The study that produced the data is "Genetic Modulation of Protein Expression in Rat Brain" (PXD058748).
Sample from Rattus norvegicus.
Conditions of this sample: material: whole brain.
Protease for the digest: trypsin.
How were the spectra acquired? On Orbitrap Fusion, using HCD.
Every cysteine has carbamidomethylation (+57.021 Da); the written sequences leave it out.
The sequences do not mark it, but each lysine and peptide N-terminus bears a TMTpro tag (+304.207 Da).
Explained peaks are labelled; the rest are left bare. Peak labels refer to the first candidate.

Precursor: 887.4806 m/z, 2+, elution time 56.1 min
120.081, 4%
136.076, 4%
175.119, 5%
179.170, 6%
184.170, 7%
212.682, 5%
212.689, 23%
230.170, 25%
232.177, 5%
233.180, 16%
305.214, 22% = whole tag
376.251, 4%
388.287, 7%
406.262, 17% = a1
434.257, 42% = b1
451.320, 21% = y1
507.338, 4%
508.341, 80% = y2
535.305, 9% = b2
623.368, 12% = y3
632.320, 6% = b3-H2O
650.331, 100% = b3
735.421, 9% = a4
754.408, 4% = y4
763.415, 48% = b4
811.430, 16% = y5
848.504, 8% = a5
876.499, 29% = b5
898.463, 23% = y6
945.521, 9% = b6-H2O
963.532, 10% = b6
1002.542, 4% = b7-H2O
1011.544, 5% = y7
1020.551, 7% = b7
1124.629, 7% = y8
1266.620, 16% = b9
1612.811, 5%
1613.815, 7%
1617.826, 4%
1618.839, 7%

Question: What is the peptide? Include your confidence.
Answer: ETDLLSGMDGK (prob. 99%)